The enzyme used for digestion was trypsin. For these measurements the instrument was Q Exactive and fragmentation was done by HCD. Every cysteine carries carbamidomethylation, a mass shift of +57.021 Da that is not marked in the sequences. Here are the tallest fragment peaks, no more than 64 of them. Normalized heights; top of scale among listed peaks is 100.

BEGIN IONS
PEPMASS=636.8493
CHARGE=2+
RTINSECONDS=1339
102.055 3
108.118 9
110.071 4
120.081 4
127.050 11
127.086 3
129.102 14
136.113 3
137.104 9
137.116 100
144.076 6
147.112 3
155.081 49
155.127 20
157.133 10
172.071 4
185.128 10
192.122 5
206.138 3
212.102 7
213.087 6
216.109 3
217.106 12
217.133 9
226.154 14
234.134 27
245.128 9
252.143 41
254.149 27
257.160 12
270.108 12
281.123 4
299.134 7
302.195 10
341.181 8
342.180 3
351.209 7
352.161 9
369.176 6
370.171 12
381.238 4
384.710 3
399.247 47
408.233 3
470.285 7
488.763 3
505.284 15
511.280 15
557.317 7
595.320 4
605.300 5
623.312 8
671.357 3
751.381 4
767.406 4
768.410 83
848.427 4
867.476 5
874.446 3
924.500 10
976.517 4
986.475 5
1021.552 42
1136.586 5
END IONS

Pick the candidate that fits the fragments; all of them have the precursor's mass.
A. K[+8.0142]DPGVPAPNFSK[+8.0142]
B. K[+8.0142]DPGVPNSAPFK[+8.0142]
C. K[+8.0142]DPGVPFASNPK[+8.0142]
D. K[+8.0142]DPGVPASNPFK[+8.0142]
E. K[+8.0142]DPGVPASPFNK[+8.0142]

B (K[+8.0142]DPGVPNSAPFK[+8.0142]).

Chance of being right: 99%
Fragment annotation: 120.081 (immonium F) | 127.086 (internal PG-CO) | 137.116 (y1-H2O) | 155.081 (internal PG) | 155.127 (y1) | 212.102 (internal PN) | 213.087 (internal DP) | 217.133 (internal PF-CO) | 234.134 (b2-H2O) | 245.128 (internal PF) | 252.143 (b2) | 254.149 (internal PGV) | 270.108 (internal DPG) | 281.123 (internal PNS-H2O) | 299.134 (internal PNS) | 302.195 (y2) | 369.176 (internal DPGV) | 370.171 (internal PNSA) | 381.238 (y3-H2O) | 384.710 (y7^2) | 399.247 (y3) | 470.285 (y4) | 505.284 (b5) | 511.280 (y10^2) | 557.317 (y5) | 671.357 (y6) | 751.381 (y7-NH3) | 768.410 (y7) | 867.476 (y8) | 874.446 (b9) | 924.500 (y9) | 1021.552 (y10) | 1136.586 (y11)